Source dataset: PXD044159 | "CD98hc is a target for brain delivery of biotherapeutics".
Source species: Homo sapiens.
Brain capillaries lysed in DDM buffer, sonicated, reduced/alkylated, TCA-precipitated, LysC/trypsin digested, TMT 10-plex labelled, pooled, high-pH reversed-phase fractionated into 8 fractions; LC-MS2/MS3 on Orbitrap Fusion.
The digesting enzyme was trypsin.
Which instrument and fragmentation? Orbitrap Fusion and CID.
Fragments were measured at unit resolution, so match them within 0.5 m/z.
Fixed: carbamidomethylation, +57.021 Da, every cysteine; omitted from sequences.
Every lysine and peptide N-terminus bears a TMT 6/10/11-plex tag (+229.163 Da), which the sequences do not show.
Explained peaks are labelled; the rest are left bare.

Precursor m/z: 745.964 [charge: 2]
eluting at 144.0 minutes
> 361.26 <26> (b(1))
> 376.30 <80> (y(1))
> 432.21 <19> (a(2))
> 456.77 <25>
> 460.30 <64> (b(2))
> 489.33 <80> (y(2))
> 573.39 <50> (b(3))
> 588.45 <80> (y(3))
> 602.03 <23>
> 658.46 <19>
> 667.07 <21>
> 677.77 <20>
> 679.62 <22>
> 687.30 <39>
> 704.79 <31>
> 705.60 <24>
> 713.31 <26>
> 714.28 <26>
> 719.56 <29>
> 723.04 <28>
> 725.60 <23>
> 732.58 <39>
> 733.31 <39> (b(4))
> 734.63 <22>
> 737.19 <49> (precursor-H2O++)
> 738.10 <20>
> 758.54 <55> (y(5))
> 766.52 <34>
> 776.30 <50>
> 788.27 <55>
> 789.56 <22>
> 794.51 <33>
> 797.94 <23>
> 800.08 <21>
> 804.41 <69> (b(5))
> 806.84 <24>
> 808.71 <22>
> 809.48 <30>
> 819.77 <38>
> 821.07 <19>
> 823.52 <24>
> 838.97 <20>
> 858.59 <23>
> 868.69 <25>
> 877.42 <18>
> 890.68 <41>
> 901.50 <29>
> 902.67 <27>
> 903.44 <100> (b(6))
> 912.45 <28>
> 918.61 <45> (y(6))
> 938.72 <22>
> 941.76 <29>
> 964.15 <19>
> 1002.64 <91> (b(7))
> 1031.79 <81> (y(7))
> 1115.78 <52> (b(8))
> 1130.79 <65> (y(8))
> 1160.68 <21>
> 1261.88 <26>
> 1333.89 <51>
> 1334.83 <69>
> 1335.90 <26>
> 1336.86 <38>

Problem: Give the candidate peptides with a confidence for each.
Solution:
1. MVLCAVVLK, 99%

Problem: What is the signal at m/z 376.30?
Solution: Assignment for m/z 376.30: y(1), i.e. the last residue (K), charge 1+.

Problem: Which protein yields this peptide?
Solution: 3'-5' RNA helicase YTHDC2 (YTHDC2, Q9H6S0), residues 844 to 852.

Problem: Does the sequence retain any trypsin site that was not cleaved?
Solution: Count: 0.

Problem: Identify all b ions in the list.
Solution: b1, b2, b3, b4, b5, b6, b7 and b8.